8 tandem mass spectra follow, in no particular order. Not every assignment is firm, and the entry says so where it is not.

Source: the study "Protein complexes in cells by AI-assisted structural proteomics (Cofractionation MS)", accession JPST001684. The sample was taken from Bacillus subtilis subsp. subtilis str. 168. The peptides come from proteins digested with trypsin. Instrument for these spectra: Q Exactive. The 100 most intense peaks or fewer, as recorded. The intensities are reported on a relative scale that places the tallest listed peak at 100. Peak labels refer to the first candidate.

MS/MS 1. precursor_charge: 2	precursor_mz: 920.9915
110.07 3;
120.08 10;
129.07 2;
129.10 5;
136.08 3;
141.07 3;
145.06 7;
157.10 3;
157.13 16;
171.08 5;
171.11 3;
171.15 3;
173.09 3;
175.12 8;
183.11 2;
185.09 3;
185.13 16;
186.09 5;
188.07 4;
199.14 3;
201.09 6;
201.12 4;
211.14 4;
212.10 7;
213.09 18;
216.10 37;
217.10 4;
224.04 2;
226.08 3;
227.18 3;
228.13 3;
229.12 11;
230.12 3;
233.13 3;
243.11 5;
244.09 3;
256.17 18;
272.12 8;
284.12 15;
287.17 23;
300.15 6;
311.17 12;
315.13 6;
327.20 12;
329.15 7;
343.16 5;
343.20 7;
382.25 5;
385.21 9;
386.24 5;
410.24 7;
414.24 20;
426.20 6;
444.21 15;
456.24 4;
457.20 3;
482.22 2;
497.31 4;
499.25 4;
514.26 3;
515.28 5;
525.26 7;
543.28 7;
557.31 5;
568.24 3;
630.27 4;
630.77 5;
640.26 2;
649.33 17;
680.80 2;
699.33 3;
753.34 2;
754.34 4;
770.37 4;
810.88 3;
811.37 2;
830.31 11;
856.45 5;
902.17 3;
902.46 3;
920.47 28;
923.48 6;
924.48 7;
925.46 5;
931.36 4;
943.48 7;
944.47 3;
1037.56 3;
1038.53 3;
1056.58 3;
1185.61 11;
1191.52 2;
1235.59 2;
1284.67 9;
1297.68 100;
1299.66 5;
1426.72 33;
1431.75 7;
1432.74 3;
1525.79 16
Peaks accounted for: 175.12 is y1, 856.45 is y7, 943.48 is y8, 1056.58 is y9, 1185.61 is y10, 1284.67 is y11, 1431.75 is y12, 311.17 is b3, 410.24 is b4, 557.31 is b5, 382.25 is a4, 120.08 is immonium F, 1432.74 is y12+i
First choice: VPNVFVEISPELAQE[+14.0157]R
Confidence: very weak
Alternative assignments: VPNVFVEISPE[+14.0157]LAQER, very weak
These differ only in where the modification sits.

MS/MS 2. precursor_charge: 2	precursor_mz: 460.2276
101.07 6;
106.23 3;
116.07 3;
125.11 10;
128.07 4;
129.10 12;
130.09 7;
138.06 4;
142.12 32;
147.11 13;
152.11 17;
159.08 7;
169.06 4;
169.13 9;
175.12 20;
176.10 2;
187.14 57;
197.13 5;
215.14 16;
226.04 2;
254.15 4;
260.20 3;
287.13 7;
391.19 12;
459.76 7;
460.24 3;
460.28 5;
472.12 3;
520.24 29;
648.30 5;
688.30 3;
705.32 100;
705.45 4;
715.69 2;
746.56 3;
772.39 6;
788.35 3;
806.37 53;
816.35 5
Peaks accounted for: -
First choice: unassigned

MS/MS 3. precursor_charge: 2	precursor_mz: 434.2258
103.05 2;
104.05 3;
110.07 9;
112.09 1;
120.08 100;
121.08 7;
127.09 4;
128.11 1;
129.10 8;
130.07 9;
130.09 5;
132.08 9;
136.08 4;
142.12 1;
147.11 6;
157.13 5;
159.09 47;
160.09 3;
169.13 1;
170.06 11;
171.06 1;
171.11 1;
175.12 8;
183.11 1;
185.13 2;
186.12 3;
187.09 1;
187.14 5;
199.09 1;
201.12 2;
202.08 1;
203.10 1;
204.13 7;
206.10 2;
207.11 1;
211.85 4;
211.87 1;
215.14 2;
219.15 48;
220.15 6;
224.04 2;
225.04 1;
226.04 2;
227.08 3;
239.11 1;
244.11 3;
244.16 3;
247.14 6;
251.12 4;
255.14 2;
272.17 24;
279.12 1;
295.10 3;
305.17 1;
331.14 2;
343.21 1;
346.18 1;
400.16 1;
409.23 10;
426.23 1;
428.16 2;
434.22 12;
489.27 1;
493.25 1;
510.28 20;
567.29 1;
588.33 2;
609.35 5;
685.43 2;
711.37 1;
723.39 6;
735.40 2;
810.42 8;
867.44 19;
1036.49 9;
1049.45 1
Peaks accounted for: 175.12 is y1, 272.17 is y2, 409.23 is y3, 510.28 is y4, 609.35 is y5, 305.17 is y5²⁺, 723.39 is y6, 810.42 is y7, 255.14 is y2-NH3, 493.25 is y4-NH3, 434.22 is p²⁺, 867.44 is p, 110.07 is immonium H, 112.09 is immonium R-NH3
First choice: GSNVTHPR
Confidence: very strong
Modifications: none
Precursor error: +1.4 ppm
Order taken from the database: none

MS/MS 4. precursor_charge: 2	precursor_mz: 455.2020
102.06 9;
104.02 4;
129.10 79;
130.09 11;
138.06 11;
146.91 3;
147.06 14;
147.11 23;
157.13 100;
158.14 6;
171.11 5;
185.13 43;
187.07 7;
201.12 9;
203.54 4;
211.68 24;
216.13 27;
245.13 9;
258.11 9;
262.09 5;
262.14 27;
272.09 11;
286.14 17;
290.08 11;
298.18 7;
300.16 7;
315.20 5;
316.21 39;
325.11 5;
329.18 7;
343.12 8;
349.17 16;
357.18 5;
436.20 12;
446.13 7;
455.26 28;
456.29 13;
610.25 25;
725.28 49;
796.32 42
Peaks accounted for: 262.14 is y2, 349.17 is y3, 436.20 is y4, 610.25 is y5, 725.28 is y6, 796.32 is y7, 185.13 is b2, 300.16 is b3, 157.13 is a2, 187.07 is int(AD), 216.13 is int(SK), 262.09 is int(C[+71.0371]S), 290.08 is int(DC[+71.0371]), 158.14 is a2+i
First choice: LADC[+71.0371]SSKD
Confidence: strong

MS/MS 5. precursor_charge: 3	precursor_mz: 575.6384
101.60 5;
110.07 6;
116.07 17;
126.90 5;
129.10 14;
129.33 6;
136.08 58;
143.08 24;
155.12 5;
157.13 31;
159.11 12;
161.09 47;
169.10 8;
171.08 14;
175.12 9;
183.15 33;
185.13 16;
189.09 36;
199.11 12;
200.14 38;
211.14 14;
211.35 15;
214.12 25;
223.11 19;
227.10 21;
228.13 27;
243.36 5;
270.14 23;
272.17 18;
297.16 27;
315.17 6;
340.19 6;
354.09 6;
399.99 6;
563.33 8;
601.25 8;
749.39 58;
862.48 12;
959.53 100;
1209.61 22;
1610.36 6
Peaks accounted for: 175.12 is y1, 272.17 is y2, 563.33 is y4, 749.39 is y6, 862.48 is y7, 959.53 is y8, 1209.61 is y10, 189.09 is b2, 171.08 is b2-H2O, 270.14 is b3-H2O, 161.09 is a2, 183.15 is int(PI-CO), 200.14 is int(NL-CO), 211.14 is int(PI), 214.12 is int(VN), 228.13 is int(NL), 297.16 is int(NLS-H2O), 315.17 is int(NLS), 136.08 is immonium Y
First choice: TSVNLSYPIGEYKPR as its M+1 isotope
Confidence: very strong
Modifications: none
Order taken from the database: T1-S2, V3-L5, S6-Y7, G10-E11, Y12-K13

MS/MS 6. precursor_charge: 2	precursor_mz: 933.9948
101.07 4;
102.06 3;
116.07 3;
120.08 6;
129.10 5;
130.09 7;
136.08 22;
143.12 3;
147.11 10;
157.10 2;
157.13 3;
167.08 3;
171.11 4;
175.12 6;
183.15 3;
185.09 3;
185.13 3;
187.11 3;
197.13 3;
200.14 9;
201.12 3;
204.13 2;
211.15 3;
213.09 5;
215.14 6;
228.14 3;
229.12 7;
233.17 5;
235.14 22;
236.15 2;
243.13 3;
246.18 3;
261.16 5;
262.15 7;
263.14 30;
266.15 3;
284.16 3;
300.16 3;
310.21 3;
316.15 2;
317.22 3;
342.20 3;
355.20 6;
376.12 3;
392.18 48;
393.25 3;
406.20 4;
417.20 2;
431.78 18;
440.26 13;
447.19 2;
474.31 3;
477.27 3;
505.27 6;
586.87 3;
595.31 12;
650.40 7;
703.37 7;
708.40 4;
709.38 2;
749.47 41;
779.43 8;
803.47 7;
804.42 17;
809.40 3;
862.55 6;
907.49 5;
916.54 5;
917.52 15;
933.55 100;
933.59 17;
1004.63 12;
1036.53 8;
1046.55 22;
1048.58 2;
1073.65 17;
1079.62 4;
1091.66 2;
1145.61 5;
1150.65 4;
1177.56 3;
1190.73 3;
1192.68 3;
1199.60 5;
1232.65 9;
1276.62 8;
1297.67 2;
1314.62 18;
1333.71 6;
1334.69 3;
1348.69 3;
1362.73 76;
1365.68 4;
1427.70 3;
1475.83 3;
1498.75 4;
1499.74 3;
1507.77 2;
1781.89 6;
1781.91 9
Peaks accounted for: 175.12 is y1, 803.47 is y7, 916.54 is y8, 1079.62 is y9, 1150.65 is y10, 1362.73 is y12, 1475.83 is y13, 263.14 is b2, 392.18 is b3, 505.27 is b4, 235.14 is a2, 477.27 is a4, 342.20 is int(VEL), 447.19 is int(PDAY), 102.06 is immonium E, 136.08 is immonium Y, 236.15 is a2+i
First choice: YVELPDAYISVVE[+14.0157]SLR
Confidence: moderate

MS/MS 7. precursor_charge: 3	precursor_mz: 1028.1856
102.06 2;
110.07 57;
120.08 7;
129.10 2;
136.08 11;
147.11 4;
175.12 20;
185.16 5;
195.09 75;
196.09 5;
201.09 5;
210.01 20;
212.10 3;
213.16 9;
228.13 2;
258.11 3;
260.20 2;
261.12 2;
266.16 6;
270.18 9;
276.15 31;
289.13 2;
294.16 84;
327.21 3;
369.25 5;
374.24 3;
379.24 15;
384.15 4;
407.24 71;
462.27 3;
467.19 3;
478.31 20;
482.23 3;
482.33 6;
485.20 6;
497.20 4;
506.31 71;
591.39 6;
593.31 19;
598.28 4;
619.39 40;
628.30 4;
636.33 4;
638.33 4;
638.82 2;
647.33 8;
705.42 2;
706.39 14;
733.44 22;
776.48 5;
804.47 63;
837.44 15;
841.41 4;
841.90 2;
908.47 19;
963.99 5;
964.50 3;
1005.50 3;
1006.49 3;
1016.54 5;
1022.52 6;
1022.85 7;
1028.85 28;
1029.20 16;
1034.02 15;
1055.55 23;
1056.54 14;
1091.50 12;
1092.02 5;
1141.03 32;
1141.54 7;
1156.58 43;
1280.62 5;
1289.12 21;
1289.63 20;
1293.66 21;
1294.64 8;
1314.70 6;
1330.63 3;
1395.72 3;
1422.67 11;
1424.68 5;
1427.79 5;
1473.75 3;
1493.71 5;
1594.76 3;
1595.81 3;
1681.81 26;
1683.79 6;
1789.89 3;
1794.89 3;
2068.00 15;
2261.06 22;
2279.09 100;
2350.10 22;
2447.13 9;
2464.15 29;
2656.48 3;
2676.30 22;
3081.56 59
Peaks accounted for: 175.12 is y1, 593.31 is y5, 706.39 is y6, 837.44 is y7, 908.47 is y8, 1055.55 is y9, 1156.58 is y10, 1293.66 is y11, 647.33 is y11²⁺, 1422.67 is y12, 1493.71 is y13, 1594.76 is y14, 1681.81 is y15, 841.41 is y15²⁺, 1794.89 is y16, 1005.50 is y18²⁺, 1034.02 is y19²⁺, 1091.50 is y20²⁺, 2279.09 is y21, 2350.10 is y22, 2464.15 is y23, 1289.12 is y24²⁺, 2676.30 is y25, 195.09 is b2, 294.16 is b3, 407.24 is b4, 506.31 is b5, 619.39 is b6, 733.44 is b7, 804.47 is b8, 1016.54 is b10, 1789.89 is b18, 963.99 is b19²⁺, 289.13 is y2-NH3, 638.33 is y11-H2O²⁺, 2261.06 is y21-H2O, 2447.13 is y23-NH3, 276.15 is b3-H2O, 1056.54 is b11-NH3, 636.33 is b13-NH3²⁺, 1280.62 is b25-NH3²⁺, 266.16 is a3, 379.24 is a4, 478.31 is a5, 591.39 is a6, 776.48 is a8, 1022.52 is p-NH3³⁺, 185.16 is int(VI-CO), 201.09 is int(AE), 213.16 is int(VI), 228.13 is int(IN), 270.18 is int(GVI), 327.21 is int(VIN), 369.25 is int(GVIV), 384.15 is int(PN[+0.9840]GN), 485.20 is int(PN[+0.9840]GNT), 102.06 is immonium E, 110.07 is immonium H, 120.08 is immonium F, 196.09 is b2+i, 841.90 is y15²⁺+i, 964.50 is b19²⁺+i
First choice: HGVIVINAPN[+0.9840]GNTISTAEHTFAMISSLMR
Confidence: very strong
Modifications: deamidation on N10
Precursor error: -0.8 ppm
Order taken from the database: H1-G2, N12-T13, S25-M28

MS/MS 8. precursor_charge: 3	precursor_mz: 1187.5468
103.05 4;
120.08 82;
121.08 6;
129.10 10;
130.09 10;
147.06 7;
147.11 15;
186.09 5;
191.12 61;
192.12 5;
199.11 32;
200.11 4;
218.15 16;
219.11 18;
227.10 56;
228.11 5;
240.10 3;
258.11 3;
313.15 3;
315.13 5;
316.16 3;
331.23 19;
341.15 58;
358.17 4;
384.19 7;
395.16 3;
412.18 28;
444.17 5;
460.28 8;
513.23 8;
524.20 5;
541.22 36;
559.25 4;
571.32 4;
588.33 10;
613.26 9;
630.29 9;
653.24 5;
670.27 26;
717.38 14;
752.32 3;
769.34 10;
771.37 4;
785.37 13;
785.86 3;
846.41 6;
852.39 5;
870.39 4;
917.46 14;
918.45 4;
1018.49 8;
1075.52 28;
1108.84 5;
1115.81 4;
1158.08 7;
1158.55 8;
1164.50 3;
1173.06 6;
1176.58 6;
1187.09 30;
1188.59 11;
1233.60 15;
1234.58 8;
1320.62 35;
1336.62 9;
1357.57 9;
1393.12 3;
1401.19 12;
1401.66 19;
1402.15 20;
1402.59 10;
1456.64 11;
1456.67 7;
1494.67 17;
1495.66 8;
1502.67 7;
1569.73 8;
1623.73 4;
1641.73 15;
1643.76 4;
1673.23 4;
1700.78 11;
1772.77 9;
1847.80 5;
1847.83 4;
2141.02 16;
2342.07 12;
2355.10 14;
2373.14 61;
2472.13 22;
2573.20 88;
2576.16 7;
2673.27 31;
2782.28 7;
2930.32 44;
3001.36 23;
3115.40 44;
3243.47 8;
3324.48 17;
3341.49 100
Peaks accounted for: 147.11 is y1, 218.15 is y2, 331.23 is y3, 460.28 is y4, 588.33 is y5, 717.38 is y6, 846.41 is y7, 917.46 is y8, 1018.49 is y9, 1075.52 is y10, 1176.58 is y11, 1233.60 is y12, 1320.62 is y13, 1494.67 is y14, 1641.73 is y15, 1772.77 is y16, 2141.02 is y19, 2472.13 is y22, 2573.20 is y23, 1336.62 is y24²⁺, 2930.32 is y26, 3001.36 is y27, 3115.40 is y28, 3341.49 is y30, 219.11 is b2, 316.16 is b3, 559.25 is b5, 630.29 is b6, 129.10 is y1-H2O, 130.09 is y1-NH3, 571.32 is y5-NH3, 1158.55 is y11-H2O, 1623.73 is y15-H2O, 1456.67 is y26-H2O²⁺, 613.26 is b6-NH3, 3324.48 is b30-H2O, 191.12 is a2, 186.09 is int(NA), 199.11 is int(PE-CO), 227.10 is int(PE), 240.10 is int(EQ-H2O), 258.11 is int(EQ), 315.13 is int(ENA), 341.15 is int(PEN), 412.18 is int(PENA), 444.17 is int(ENAE), 541.22 is int(PENAE), 670.27 is int(PENAEE), 120.08 is immonium F, 121.08 is immonium F+i, 192.12 is a2+i, 200.11 is int(PE-CO)+i, 228.11 is int(PE)+i, 1495.66 is y14+i
First choice: AFPENAEEVTESDRVLMFC[+71.0371]SGTGTAEEQELAK as its M+1 isotope
Confidence: strong